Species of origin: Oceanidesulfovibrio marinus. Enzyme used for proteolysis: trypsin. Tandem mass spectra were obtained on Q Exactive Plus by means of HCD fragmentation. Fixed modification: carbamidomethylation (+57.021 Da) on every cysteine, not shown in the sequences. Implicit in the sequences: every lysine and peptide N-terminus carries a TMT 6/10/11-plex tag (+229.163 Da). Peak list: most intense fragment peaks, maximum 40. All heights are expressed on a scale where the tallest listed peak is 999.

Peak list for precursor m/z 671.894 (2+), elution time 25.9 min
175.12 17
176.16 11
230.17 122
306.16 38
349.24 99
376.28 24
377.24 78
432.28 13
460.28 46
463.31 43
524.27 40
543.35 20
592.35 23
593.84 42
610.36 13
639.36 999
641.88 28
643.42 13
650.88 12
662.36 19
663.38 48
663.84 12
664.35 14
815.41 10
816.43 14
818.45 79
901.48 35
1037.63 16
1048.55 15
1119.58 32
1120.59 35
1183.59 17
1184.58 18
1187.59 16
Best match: IQALRPEMR
Assignment confidence: 90%
Alternative assignments: -
PTMs: only the fixed ones
Chemical formula: C55[13C]4H104N17[15N]O15S
Calculated monoisotopic mass: 1341.7754 Da
Matched intensity: 12%
Bonds covered: 2 of 8
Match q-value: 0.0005
Order not fixed by the main ion series: I1-E7
Labelled peaks: 230.17 cleaved tag; 663.38 p-NH3++; 306.16 y(2); 175.12 y(1); 1037.63 b(7)